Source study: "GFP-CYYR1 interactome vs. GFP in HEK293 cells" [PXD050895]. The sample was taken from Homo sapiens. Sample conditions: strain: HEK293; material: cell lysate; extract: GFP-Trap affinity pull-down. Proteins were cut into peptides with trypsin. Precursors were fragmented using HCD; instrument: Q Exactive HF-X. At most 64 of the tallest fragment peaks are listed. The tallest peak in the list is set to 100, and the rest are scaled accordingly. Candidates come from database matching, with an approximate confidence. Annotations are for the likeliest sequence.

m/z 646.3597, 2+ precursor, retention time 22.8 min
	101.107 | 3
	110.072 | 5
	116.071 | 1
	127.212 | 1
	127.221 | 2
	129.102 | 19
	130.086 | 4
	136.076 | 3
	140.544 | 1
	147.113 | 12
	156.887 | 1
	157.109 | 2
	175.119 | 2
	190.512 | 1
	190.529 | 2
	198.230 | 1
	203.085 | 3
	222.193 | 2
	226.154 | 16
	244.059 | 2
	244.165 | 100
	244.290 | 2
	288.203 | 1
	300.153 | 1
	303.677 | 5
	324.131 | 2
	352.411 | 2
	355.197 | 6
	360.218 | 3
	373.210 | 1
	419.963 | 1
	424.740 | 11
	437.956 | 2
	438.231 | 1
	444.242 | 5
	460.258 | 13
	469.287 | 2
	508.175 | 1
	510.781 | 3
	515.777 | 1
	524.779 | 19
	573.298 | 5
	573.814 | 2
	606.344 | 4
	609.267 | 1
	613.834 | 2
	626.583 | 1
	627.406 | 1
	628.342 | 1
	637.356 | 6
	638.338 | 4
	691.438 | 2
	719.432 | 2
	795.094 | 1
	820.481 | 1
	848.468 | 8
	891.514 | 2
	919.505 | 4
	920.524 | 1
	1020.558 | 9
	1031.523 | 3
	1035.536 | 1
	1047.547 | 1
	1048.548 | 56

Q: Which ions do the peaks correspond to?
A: 101.107 imm(K) | 110.072 imm(H) | 129.102 y1-H2O | 130.086 y1-NH3 | 147.113 y1 | 226.154 y2-H2O | 244.165 y2 | 303.677 b6^2 | 355.197 y3-H2O | 360.218 b7^2 | 373.210 y3 | 424.740 b8^2 | 444.242 y4 | 460.258 b9^2 | 469.287 b5 | 515.777 b10-H2O^2 | 524.779 b10^2 | 606.344 b6 | 637.356 precursor-H2O^2 | 691.438 a7 | 719.432 b7 | 820.481 a8 | 848.468 b8 | 891.514 a9 | 919.505 b9 | 1020.558 a10 | 1031.523 b10-NH3 | 1047.547 y10-NH3 | 1048.548 b10

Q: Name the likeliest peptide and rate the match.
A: RALGAHLEAEPK
Estimated probability: 0.99
Runners-up: none close

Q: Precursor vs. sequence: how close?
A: A theoretical m/z of 646.3595 puts the error at +0.3 ppm.

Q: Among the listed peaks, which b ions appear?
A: b5, b6, b7, b8, b9 and b10.

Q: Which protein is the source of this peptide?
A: Gamma-taxilin (TXLNG, Q9NUQ3), residues 495 to 506.

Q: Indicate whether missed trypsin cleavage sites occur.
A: The chain stayed uncut after R1, which makes 1.